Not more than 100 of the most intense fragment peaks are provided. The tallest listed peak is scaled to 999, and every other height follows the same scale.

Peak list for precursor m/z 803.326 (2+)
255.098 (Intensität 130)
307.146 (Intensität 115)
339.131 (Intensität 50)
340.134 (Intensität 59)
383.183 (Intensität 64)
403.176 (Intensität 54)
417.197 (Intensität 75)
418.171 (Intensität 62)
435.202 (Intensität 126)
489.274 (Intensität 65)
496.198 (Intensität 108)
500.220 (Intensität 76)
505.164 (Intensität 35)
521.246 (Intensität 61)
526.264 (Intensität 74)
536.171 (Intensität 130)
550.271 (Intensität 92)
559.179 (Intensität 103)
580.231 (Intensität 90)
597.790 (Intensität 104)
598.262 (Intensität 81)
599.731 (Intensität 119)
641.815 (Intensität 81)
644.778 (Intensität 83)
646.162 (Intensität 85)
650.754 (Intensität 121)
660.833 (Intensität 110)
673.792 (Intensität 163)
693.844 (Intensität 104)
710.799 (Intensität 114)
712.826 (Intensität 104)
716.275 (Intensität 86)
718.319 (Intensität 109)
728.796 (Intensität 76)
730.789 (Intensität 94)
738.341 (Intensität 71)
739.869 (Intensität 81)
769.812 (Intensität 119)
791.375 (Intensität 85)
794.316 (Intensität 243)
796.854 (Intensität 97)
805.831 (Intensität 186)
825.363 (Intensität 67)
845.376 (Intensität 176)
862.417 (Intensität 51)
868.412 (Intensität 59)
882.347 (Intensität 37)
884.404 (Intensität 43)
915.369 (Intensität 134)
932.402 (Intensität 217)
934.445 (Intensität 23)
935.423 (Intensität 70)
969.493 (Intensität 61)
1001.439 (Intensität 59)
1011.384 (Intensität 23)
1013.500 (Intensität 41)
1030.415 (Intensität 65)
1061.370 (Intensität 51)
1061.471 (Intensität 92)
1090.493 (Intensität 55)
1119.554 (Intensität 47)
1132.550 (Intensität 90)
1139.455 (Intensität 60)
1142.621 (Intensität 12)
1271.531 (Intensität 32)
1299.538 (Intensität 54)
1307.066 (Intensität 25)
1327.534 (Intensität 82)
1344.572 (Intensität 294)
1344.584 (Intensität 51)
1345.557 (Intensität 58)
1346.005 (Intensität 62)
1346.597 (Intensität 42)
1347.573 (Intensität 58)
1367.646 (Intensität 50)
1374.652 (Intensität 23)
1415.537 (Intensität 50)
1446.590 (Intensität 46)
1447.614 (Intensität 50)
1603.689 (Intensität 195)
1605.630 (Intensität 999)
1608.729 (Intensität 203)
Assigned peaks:
1344.572,y11
794.316,prec-H2O(2+)
932.402,y7
845.376,y6
915.369,y7-NH3
435.202,y3
307.146,y2
1061.471,y8
1327.534,y11-NH3
418.171,y3-NH3
Sequences that fit:
  C[Carbamidomethyl]TGPEESHC[Carbamidomethyl]LQC[Carbamidomethyl]K	99%
Modifications: carbamidomethylation on C1, carbamidomethylation on C9 and carbamidomethylation on C12
Theoretical neutral mass: 1604.6381 Da
Backbone bonds with an ion: 6 of 12
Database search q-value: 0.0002
Organism: Mus musculus
Neutral mass: 1604.637 Da
Order taken from the database: C1-T2, G3-E5, H8-L10, C12-K13

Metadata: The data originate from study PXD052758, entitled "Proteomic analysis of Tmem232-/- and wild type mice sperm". Species of origin: Mus musculus. The sample: material: sperm from caudal epididymis; time: 8 weeks old; multiplexed genotypes: Tmem232 knockout and wild type. Digestion of the proteins employed trypsin. Data were collected on timsTOF Pro. The software merged each recognised isotope cluster into one peak at charge 1.